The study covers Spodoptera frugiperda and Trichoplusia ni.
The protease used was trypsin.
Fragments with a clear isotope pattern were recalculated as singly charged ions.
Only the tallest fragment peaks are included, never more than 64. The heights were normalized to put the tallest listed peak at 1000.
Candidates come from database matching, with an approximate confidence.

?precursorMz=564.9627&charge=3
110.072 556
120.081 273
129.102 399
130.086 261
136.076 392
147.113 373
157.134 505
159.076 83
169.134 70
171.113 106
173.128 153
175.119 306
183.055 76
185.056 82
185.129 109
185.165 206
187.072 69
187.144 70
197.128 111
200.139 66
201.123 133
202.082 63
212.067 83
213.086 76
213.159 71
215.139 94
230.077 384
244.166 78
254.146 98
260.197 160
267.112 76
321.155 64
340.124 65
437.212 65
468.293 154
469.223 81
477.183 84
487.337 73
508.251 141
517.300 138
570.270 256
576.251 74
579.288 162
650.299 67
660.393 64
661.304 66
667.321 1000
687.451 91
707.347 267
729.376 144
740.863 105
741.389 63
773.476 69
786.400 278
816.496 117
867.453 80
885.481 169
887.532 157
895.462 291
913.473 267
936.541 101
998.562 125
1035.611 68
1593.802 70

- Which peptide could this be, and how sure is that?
  VLSRPDASSLPTMYR (very high)

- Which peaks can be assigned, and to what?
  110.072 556 [unknown]
120.081 273 [unknown]
129.102 399 [unknown]
130.086 261 [unknown]
136.076 392 [immonium Y]
147.113 373 [unknown]
157.134 505 [unknown]
159.076 83 [unknown]
169.134 70 [unknown]
171.113 106 [unknown]
173.128 153 [unknown]
175.119 306 [y1]
183.055 76 [unknown]
185.056 82 [unknown]
185.129 109 [unknown]
185.165 206 [a2]
187.072 69 [unknown]
187.144 70 [unknown]
197.128 111 [unknown]
200.139 66 [unknown]
201.123 133 [unknown]
202.082 63 [unknown]
212.067 83 [unknown]
213.086 76 [unknown]
213.159 71 [b2]
215.139 94 [unknown]
230.077 384 [unknown]
244.166 78 [unknown]
254.146 98 [unknown]
260.197 160 [unknown]
267.112 76 [unknown]
321.155 64 [y2-17]
340.124 65 [unknown]
437.212 65 [unknown]
468.293 154 [unknown]
469.223 81 [y3]
477.183 84 [unknown]
487.337 73 [unknown]
508.251 141 [unknown]
517.300 138 [unknown]
570.270 256 [y4]
576.251 74 [unknown]
579.288 162 [unknown]
650.299 67 [y5-17]
660.393 64 [unknown]
661.304 66 [unknown]
667.321 1000 [y5]
687.451 91 [unknown]
707.347 267 [unknown]
729.376 144 [unknown]
740.863 105 [y13^2+]
741.389 63 [unknown]
773.476 69 [unknown]
786.400 278 [unknown]
816.496 117 [unknown]
867.453 80 [unknown]
885.481 169 [a9]
887.532 157 [unknown]
895.462 291 [b9-18]
913.473 267 [b9]
936.541 101 [unknown]
998.562 125 [unknown]
1035.611 68 [unknown]
1593.802 70 [y14]

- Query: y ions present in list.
  y1, y3, y4, y5, y13 and y14.

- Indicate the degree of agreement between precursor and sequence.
  Referenced to the computed m/z of 564.9628, the error is -0.1 ppm.

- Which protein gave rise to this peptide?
  Prohibitin (LOC126910725, H6T598, Spodoptera frugiperda), residues 109 to 123 (not unique: other genes encoding it, 1).